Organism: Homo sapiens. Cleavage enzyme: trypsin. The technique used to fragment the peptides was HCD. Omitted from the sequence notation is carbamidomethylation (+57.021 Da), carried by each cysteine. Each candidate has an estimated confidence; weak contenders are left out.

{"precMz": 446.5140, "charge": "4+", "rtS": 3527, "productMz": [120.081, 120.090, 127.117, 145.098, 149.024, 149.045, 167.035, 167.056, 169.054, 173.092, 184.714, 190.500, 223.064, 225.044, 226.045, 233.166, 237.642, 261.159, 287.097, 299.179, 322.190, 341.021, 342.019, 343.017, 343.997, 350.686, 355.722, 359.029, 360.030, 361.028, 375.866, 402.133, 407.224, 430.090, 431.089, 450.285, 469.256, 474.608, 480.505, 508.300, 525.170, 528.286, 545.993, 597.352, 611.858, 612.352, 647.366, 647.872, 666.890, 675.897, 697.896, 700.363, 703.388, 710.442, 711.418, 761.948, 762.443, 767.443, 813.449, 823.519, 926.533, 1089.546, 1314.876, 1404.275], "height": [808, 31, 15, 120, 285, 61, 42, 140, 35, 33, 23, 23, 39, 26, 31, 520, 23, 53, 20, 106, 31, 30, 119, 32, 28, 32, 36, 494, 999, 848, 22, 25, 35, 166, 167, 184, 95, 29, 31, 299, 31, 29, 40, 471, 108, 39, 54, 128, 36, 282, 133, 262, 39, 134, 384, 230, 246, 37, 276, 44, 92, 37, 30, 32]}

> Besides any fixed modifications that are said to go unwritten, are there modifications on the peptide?
No modification to report.

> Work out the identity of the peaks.
y3	450.29
y4	597.35
y4(2+)	299.18
y5	710.44
y5(2+)	355.72
y6	823.52
y10(2+)	675.90
y11(2+)	711.42
y11(3+)	474.61
y12(2+)	761.95
y12(3+)	508.30
y13(3+)	545.99
b2	261.16
y10-H2O(2+)	666.89
b6-H2O(2+)	350.69
b7-H2O	813.45
a2	233.17
int. TA-CO	145.10
int. TA	173.09
immonium F	120.08
y12(2+) M+1	762.44

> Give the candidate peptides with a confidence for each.
FITAERIELLFFRK
How sure: secure, 99%

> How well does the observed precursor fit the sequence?
Theoretical m/z 446.5121; mass error +4.3 ppm.

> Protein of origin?
Photoreceptor-specific nuclear receptor (NR2E3, Q9Y5X4), residues 380 to 393.

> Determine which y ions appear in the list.
y3, y4, y5, y6, y10, y11, y12 and y13.